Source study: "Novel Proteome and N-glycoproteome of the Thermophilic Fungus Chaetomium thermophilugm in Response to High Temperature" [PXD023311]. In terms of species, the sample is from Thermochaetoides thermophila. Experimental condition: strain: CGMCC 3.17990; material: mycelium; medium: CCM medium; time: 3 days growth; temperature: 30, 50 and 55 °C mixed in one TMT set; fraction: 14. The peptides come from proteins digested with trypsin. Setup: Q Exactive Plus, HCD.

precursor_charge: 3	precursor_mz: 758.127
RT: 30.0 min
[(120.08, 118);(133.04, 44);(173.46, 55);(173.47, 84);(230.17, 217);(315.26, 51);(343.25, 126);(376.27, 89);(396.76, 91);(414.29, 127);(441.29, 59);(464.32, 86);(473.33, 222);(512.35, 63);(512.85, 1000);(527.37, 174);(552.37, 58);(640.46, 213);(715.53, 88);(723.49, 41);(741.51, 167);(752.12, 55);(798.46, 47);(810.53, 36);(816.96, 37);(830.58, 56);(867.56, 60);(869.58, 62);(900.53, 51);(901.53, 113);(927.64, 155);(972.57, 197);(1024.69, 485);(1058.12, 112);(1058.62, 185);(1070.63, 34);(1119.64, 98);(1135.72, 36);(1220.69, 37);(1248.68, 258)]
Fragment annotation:
mz,ion
376.27,y1 +K(+229.16)
473.33,y2 +P
830.58,y3 +K(+229.16)
927.64,y4 +P
464.32,y4²⁺
1024.69,y5 +P
512.85,y5²⁺
816.96,y10²⁺
343.25,b1 +(+229.16)-I
414.29,b2 +A
527.37,b3 +I
640.46,b4 +L
741.51,b5 +T
901.53,b6 +C(+57.02)
972.57,b7 +A
1119.64,b8 +F
1248.68,b9 +E
900.53,b12²⁺ +PPK(+229.16)
1135.72,y6-H2O
723.49,b5-H2O
315.26,a1
1220.69,a9
752.12,precursor-H2O³⁺
552.37,internal-PPK(+229.16)
120.08,Imm-F
133.04,Imm-C(cam)
230.17,whole tag
Sequence: (+229.16)-IAILTC(+57.02)AFEPPK(+229.16)PK(+229.16)
How sure: almost certain
Mods: a TMT 6/10/11-plex tag on the N-terminus, carbamidomethylation on C6, a TMT 6/10/11-plex tag on K12 and a TMT 6/10/11-plex tag on K14
Molecular formula: C98[13C]12H181N20[15N]3O25S
Calculated monoisotopic mass: 2271.3633 Da
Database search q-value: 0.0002
From protein: T-complex protein 1 subunit epsilon (CTHT_0044220, G0S918)
Taxon: Chaetomium thermophilum
Observed mass: 2271.359 Da
Order taken from the database: none